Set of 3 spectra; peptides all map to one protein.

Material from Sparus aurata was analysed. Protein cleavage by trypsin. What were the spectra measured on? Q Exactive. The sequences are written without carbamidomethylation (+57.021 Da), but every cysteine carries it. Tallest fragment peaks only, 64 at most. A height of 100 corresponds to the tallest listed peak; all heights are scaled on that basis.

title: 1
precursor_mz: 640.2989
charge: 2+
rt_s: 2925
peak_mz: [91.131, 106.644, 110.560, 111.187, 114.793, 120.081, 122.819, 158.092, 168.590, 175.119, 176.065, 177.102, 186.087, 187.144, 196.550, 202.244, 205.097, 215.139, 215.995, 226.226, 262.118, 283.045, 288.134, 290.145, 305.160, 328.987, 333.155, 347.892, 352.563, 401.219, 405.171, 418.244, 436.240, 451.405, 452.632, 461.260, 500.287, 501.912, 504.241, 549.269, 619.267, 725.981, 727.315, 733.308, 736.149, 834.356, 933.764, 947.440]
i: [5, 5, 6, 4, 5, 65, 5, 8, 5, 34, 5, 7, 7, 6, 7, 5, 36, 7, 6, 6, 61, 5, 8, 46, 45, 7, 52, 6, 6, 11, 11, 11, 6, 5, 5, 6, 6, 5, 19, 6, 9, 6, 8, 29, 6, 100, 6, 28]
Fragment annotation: y1 = 175.12, y2 = 290.15, y3 = 405.17, y4 = 504.24, y5 = 619.27, y6 = 733.31, y7 = 834.36, y8 = 947.44, b2 = 205.10, b3 = 262.12, b4 = 333.16, y1-NH3 = 158.09, a2 = 177.10, a4 = 305.16, internal GGA = 186.09, internal IT-CO = 187.14, internal IT = 215.14, imm(F) = 120.08
Candidates, best first:
* FGGAITNDVDDR, 0.99

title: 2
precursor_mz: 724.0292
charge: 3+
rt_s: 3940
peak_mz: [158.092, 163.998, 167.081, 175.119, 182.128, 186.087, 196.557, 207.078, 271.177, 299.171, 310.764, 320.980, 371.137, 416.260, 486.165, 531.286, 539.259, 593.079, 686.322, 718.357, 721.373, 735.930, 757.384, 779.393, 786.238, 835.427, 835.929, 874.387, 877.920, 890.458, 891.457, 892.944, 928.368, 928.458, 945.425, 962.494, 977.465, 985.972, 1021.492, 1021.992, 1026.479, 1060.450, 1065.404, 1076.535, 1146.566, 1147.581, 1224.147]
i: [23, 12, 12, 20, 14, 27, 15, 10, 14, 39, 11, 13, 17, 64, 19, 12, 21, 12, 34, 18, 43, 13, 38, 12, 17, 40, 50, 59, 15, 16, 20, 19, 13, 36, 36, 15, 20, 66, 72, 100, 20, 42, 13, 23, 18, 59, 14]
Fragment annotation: y1 = 175.12, y4 = 416.26, y5 = 531.29, y7 = 757.38, y13 2+ = 721.37, y15 2+ = 835.43, y16 2+ = 892.94, y17 2+ = 928.46, y18 2+ = 985.97, y19 2+ = 1021.49, b16 2+ = 877.92, y1-NH3 = 158.09, y18-NH3 2+ = 977.47, b2-H2O = 182.13, precursor-NH3 3+ = 718.36, y15 2+ 13C = 835.93, y19 2+ 13C = 1021.99
Candidates, best first:
* KADADLDNSVERVPEDLAGR, 0.99
Probably mixed in: EMQDAGMFYSNR, charge 2, m/z 724.80; its peaks: y4 = 539.26, y5 = 686.32, y7 = 874.39, y8 = 945.43, y9 = 1060.45

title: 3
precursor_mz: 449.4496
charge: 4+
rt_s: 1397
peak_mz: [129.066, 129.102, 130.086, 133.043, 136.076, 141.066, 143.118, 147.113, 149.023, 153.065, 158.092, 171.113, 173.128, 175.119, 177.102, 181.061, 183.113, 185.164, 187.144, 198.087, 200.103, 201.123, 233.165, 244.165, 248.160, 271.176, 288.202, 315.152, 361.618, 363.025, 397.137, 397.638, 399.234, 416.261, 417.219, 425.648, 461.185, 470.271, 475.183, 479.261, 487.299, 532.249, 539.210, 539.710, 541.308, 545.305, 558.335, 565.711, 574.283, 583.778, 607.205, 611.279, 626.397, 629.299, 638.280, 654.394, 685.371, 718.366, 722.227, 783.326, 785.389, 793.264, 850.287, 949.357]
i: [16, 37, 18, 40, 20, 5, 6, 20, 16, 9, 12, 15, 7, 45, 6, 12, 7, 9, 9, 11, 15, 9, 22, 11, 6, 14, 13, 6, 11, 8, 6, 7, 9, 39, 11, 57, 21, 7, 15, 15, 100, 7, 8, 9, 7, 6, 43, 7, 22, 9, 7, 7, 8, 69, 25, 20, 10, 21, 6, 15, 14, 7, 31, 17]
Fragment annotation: y1 = 175.12, y2 = 288.20, y3 = 416.26, y4 = 487.30, y5 = 558.34, y6 = 718.37, b5 = 607.21, b6 = 722.23, b6 2+ = 361.62, b7 = 793.26, b7 2+ = 397.14, b8 = 850.29, b8 2+ = 425.65, b9 = 949.36, b9 2+ = 475.18, b10 2+ = 539.21, y1-NH3 = 158.09, y2-NH3 = 271.18, y3-NH3 = 399.23, y4-NH3 = 470.27, y5-NH3 = 541.31, a1 = 133.04, internal AG = 129.07, internal AQ = 200.10, b10 2+ 13C = 539.71
Candidates, best first:
* CGHDHDAGVQCAAQIR, 0.99

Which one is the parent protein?
Soluble scavenger receptor cysteine-rich domain-containing protein SSC5D (LOC115573554, A0A671VY82).

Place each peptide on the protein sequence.
CGHDHDAGVQCAAQIR (832-847), FGGAITNDVDDR (1202-1213), KADADLDNSVERVPEDLAGR (1240-1259).

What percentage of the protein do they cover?
48 of 1270 residues covered (4%).